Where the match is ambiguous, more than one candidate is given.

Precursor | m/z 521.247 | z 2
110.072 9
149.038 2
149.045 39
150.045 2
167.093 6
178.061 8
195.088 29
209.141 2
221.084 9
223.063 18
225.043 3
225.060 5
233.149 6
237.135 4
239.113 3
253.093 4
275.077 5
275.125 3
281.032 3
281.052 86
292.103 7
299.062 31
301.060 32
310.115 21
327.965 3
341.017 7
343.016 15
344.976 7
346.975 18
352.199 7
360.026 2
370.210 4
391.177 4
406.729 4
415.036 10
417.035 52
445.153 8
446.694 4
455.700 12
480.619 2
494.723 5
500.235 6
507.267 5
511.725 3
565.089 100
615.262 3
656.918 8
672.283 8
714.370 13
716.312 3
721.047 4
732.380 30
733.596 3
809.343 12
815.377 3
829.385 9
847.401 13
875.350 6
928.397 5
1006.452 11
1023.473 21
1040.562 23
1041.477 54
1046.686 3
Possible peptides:
  GHDPQHHTI, very strong, 99%
Formula: C44H64N16O14
Calculated mass: 1040.4788 Da
Backbone bonds with an ion: 6 of 8
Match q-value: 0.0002
Organism: Homo sapiens
Observed mass: 1040.479 Da
Order not shown by the fragments: G1-H2, P4-Q5
Fragment ions:
  110.07 imm H
  167.09 a2
  195.09 b2
  233.15 y2
  292.10 b3-H2O
  310.12 b3
  352.20 y3-H2O
  370.21 y3
  446.69 b8-H2O(2+)
  455.70 b8(2+)
  500.24 int PQHH
  507.27 y4
  672.28 b6
  714.37 y6-H2O
  732.38 y6
  809.34 b7
  829.39 y7-H2O
  847.40 y7

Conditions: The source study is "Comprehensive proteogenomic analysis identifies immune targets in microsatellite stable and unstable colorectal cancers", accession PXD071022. Sample species: Homo sapiens. Sample details: material: primary tumor tissue (colon); clinical group: colorectal adenocarcinoma; extract: HLA class I peptides (W6/32 immunoprecipitation). The peptides under study were measured in the absence of a protease digestion step. These spectra were measured on Orbitrap Ascend.